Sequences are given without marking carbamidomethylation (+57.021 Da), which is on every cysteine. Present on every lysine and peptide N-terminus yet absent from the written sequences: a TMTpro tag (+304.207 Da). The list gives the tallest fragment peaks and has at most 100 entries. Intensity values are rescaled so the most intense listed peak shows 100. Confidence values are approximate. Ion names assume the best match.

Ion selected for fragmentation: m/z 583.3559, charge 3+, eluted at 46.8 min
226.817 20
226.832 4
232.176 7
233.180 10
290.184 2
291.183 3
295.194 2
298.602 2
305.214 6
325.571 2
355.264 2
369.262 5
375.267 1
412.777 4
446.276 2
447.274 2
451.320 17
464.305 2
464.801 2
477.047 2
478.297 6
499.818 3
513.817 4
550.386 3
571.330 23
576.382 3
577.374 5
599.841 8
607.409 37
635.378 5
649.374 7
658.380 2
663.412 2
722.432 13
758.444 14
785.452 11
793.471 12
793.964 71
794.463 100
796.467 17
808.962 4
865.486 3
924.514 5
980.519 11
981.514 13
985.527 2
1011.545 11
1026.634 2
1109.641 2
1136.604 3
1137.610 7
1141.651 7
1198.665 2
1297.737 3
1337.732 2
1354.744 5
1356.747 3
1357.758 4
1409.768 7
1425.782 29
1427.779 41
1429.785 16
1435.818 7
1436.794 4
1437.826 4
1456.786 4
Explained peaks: 305.214 is intact tag | 369.262 is b1^2 | 412.777 is b2^2 | 451.320 is y1 | 478.297 is b3^2 | 513.817 is b4^2 | 550.386 is y2 | 571.330 is b5^2 | 599.841 is b6^2 | 607.409 is y3 | 649.374 is b7^2 | 722.432 is y4 | 793.471 is y5 | 924.514 is y6 | 1011.545 is y7 | 1026.634 is b4 | 1141.651 is b5 | 1198.665 is b6 | 1297.737 is b7
Best hit: KSMADGVK
ID confidence: very high, 99%
Alternative assignments: none found
Formula: C58[13C]21H137N13[15N]6O21S; Monoisotopic mass: 1747.0484 Da; Error: -1.4 ppm; Observed mass: 1747.046 Da; Residues the ladder does not order: none

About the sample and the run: Proteins were digested with trypsin. The spectra were recorded on Orbitrap Fusion Lumos.